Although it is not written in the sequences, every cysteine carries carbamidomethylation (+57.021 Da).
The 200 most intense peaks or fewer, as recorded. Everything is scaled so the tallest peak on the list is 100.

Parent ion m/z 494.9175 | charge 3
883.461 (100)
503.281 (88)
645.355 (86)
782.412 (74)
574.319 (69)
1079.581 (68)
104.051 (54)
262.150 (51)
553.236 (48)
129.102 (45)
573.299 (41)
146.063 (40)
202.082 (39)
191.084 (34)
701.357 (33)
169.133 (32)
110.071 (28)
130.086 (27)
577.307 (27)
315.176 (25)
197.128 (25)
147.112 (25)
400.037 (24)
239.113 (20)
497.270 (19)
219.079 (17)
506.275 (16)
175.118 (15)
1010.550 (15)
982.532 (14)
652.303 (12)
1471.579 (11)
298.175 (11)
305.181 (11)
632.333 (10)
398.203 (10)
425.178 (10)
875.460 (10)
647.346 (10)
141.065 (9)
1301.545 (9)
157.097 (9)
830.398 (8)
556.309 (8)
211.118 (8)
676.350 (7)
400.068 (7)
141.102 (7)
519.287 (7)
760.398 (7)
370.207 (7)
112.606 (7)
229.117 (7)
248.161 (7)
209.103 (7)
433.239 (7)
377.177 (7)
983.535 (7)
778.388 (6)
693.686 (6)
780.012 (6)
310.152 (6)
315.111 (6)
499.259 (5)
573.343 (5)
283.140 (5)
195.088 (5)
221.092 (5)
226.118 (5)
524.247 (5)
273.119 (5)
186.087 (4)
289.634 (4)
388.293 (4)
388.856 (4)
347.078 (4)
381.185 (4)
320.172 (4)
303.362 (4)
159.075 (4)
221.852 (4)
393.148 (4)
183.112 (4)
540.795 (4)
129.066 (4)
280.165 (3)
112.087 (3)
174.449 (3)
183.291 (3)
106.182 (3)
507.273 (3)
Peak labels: y1 147.112; y2 248.161; y3 305.181; y5 503.281; y6 574.319; y7 645.355; y8 782.412; y9 883.461; y10 982.532; y11 1079.581; y14++ 676.350; b2 219.079; y1-H2O 129.102; y1-NH3 130.086; y6-H2O 556.309; b3-H2O 315.111; a2 191.084; internal-TG-H2O 141.065; internal-TG 159.075; internal-PV-CO 169.133; internal-NA 186.087; internal-PV 197.128; internal-SN 202.082; internal-HA 209.103; internal-TH-CO 211.118; internal-TH 239.113; internal-SNA 273.119; internal-PVT-H2O 280.165; internal-NAP 283.140; internal-PVT 298.175; internal-THA 310.152; internal-THAA 381.185; internal-PVTHA 506.275; internal-PVTHAA 577.307; immonium M 104.051; immonium H 110.071; y10 13C 983.535
Putative IDs:
* MSNAPVTHAAPTGTK (confident)
Formula: C62H103N19O21S | Monoisotopic mass: 1481.7297 Da | Precursor mass error: +0.7 ppm | Cleavages seen: 12 of 14 | Residues the ladder does not order: N3-A4, P11-T12

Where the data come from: Taxon: Schistosoma mansoni. Sample details: material: esophageal fragment of adult worm; time: adult, 45 days after mouse infection. Proteins were digested with trypsin. Acquired on Q Exactive HF.